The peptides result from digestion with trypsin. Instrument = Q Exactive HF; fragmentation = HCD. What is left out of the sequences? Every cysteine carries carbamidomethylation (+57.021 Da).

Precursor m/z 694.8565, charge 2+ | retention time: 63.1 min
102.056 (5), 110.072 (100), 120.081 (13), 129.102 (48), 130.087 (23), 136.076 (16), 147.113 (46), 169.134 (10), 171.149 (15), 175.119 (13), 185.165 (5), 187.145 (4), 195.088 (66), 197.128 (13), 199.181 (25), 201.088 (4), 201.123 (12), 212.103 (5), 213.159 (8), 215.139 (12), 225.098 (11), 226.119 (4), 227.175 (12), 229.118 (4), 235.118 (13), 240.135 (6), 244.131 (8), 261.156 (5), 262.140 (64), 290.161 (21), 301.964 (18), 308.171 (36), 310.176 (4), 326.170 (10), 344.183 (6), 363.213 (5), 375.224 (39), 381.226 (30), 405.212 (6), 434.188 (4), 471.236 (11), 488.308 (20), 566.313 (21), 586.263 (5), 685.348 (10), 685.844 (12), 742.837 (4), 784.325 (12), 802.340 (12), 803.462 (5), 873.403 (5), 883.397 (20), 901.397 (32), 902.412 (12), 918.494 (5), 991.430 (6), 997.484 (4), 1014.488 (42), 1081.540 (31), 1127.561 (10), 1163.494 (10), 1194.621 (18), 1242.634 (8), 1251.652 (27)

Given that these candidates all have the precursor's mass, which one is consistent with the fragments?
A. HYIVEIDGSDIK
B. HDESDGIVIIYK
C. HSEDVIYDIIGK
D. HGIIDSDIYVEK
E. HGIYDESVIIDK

E fits best. Matched b and y ions per candidate: 4 for A, 3 for B, 3 for C, 8 for D and 16 for E.

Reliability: 99%
Fragment matches: imm. H = 110.072; b2 = 195.088; y2 = 262.140; y1-H2O = 129.102; y1 = 147.113; b9 = 1014.488; y3 = 375.224; b3 = 308.171; b8 = 901.397; y9 = 1081.540; y11 = 1251.652; internal II-CO = 199.181; y1-NH3 = 130.087; b3-H2O = 290.161; y4 = 488.308; b8-H2O = 883.397; y10 = 1194.621; imm. Y = 136.076; b7-H2O = 784.325; internal II = 227.175; b7 = 802.340; parent-H2O++ = 685.844; internal ID-CO = 201.123; b4 = 471.236; b10 = 1127.561; internal VI = 213.159; y2-H2O = 244.131; internal VI-CO = 185.165; y7 = 803.462; b5 = 586.263; imm. E = 102.056; internal ID = 229.118